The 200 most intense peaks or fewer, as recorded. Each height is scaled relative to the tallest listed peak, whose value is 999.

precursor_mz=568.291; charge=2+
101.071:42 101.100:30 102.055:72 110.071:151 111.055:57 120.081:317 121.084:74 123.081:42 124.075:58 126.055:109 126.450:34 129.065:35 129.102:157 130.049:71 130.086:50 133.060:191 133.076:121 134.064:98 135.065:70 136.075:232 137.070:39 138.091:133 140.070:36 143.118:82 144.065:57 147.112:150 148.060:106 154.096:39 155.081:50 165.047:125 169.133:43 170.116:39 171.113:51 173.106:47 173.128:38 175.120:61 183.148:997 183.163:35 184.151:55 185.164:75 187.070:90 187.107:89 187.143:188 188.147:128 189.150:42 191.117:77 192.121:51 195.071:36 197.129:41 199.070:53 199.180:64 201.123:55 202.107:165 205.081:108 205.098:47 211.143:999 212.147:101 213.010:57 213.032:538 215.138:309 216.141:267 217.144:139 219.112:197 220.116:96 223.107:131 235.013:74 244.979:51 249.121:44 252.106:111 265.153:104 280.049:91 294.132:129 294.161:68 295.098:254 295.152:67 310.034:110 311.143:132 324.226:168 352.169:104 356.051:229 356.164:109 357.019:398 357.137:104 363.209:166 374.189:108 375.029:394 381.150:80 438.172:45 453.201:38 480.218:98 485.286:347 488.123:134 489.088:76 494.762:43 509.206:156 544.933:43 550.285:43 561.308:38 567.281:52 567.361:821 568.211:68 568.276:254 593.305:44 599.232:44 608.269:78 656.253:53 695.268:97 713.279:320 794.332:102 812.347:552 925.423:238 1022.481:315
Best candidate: LPLVGGHEGAGE
Probability: 0.99
Modified residues: none
Elemental formula: C49H78N14O17
Monoisotopic mass: 1134.5669 Da
Share of listed intensity explained: 32%
Backbone bonds with an ion: 8 of 11
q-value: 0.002
Source protein: alcohol dehydrogenase (DASC09_031580, A0AAV5QNU6)
Neutral mass: 1134.567 Da
Residues whose order the peaks leave open: H7-A10
Fragment assignments: b2 at 211.14; a2 at 183.15; y9 at 812.35; y8 at 713.28; y11 at 1022.48; y10 at 925.42; b3 at 324.23; Imm-H at 110.07; int(GGH) at 252.11; y2 at 205.08; y1 at 148.06; y8²⁺ at 357.14; y9-H2O at 794.33; b2 iso1 at 212.15; y8-H2O at 695.27; y2-H2O at 187.07; int(GGHE) at 381.15; Imm-E at 102.06; y1-H2O at 130.05; a2 iso1 at 184.15; y7 at 656.25; y6 at 599.23; b11²⁺ at 494.76; int(PLVGGH) at 561.31

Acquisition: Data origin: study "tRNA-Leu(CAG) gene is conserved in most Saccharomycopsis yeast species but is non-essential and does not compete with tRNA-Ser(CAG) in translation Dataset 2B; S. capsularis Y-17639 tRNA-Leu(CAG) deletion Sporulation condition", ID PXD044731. Sample from Saccharomycopsis capsularis. Recorded for this sample: strain: NRRL Y-17639; genotype: tRNA-Leu(CAG) deletion; material: cells; treatment: sporulation condition; medium: YM agar; time: 24 days at 25 °C. The enzyme used for digestion was trypsin. The instrument in this experiment was Q Exactive. Peaks come from MaxQuant's processed lists, in which most multiply charged fragments are given as 1+.